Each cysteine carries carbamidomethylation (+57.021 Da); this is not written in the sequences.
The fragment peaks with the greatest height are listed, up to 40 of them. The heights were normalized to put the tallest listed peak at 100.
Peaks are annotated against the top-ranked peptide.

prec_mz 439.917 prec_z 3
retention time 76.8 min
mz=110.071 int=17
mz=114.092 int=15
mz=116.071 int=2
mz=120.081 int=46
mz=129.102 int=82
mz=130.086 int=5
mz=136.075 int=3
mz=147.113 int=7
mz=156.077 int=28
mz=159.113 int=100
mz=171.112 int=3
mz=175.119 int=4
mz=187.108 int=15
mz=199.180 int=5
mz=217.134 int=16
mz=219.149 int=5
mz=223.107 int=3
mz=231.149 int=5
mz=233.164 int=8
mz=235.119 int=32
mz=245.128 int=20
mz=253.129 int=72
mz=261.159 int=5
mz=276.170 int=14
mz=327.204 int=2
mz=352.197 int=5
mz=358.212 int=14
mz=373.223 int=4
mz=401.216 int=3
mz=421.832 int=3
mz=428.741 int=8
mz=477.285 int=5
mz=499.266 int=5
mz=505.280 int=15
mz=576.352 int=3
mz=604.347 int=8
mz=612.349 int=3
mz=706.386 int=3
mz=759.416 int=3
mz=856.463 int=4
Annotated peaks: {"y1 +H": 156.077, "y2 +P": 253.129, "y3 +V": 352.197, "y4 +F": 499.266, "y5 +I": 612.349, "y6 +F": 759.416, "y7 +P": 856.463, "y7^2": 428.741, "b2 +SV": 187.108, "b6": 706.386, "y2-18": 235.119, "a2": 159.113, "int PF-28": 217.134, "int FI-28": 233.164, "int PF": 245.128, "int FI": 261.159, "int FK": 276.170, "int PFI": 358.212, "int FKP": 373.223, "int PFIF": 505.280, "int PFIFV": 604.347, "imm(H)": 110.071, "imm(F)": 120.081}
Candidate peptides: {"SVFKPFIFVPH": "high"}
Modified residues: none; Formula: C68H96N14O13; Monoisotopic mass: 1316.7281 Da; Matched intensity: 74%; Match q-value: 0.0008; Source protein: Secernin-3 (SCRN3, Q0VDG4); Location: 307-317; Taxon: Homo sapiens; Measured neutral mass: 1316.729 Da; Peptide ends: one end was not made by the enzyme

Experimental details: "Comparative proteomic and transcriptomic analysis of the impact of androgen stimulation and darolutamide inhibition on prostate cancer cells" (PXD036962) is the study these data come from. Sample from Homo sapiens. The sample: strain: VCaP; material: prostate cancer cell line. Digestion of the proteins employed trypsin. These are HCD spectra acquired on Q Exactive Plus.